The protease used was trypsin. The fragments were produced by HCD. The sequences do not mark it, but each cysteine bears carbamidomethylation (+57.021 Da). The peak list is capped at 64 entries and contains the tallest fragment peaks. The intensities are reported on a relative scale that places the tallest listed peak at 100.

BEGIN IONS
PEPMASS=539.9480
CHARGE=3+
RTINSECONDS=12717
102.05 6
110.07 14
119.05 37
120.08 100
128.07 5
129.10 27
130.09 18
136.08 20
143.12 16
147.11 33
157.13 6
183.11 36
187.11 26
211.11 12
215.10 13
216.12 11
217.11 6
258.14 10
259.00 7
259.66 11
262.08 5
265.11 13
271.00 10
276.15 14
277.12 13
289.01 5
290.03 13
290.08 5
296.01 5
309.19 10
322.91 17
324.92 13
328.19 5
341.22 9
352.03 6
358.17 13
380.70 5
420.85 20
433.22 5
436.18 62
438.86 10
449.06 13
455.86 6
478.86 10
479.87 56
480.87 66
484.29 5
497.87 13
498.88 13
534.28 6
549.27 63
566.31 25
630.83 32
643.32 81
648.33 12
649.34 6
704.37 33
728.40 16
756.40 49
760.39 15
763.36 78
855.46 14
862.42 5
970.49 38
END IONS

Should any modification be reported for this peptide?
Yes (cyclisation to pyroglutamate on the N-terminus).

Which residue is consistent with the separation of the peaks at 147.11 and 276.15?
The difference is 129.04, which corresponds to glutamate (E), residue mass 129.04.

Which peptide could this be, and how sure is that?
#1 [Gln->pyro-Glu]-QVFERLVDVICEK [0.99]

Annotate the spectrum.
102.05	E immonium
120.08	F immonium
129.10	y1-H2O+
130.09	y1-NH3+
147.11	y1+
183.11	a2+
187.11	internal-VD-CO
211.11	b2+
215.10	internal-VD
258.14	y2-H2O+
262.08	internal-CE-CO
276.15	y2+
277.12	internal-FE
290.08	internal-CE
328.19	internal-LVD
358.17	b3+
433.22	internal-FER
436.18	y3+
484.29	internal-RLVD
549.27	y4+
566.31	y9++
630.83	y10++
643.32	b5+
648.33	y5+
704.37	y11++
728.40	a6+
756.40	b6+
763.36	y6+
862.42	y7+
970.49	b8+

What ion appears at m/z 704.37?
It is y11++ at m/z 704.37: the last 11 residues (FERLVDVICEK), charge 2+.

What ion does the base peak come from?
Assignment for m/z 120.08: F immonium, i.e. the immonium ion of phenylalanine.

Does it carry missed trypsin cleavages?
1 left uncut: after R5.

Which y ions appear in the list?
y1, y2, y3, y4, y5, y6, y7, y9, y10 and y11.